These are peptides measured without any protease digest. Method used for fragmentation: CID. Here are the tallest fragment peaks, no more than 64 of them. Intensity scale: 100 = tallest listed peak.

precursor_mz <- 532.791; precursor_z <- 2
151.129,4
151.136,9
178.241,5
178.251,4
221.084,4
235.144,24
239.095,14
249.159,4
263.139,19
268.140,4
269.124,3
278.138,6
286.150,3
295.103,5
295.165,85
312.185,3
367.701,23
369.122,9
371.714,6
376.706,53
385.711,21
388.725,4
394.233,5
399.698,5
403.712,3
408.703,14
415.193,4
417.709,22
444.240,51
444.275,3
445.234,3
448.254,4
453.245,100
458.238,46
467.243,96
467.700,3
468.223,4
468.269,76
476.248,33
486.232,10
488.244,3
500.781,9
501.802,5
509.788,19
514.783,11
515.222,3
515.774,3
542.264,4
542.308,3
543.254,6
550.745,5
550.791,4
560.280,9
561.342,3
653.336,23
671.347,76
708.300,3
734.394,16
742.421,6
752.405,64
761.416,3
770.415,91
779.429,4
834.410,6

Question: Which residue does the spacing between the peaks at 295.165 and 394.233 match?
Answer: Observed 99.068, residue mass 99.068, matched to valine (V).

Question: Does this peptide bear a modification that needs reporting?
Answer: Nope.

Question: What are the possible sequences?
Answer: EREAGKVYL (confidence 99%)

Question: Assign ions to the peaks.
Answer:
mz,ion
295.165,y2
394.233,y3
779.429,y7
468.269,y8^2+
286.150,b2
415.193,b3
486.232,b4
543.254,b5
671.347,b6
770.415,b7
385.711,b7^2+
467.243,b8^2+
761.416,y7-H2O
268.140,b2-H2O
269.124,b2-NH3
468.223,b4-H2O
653.336,b6-H2O
752.405,b7-H2O
376.706,b7-H2O^2+
458.238,b8-H2O^2+
742.421,a7
235.144,VY-CO internal
263.139,VY internal
448.254,GKVY internal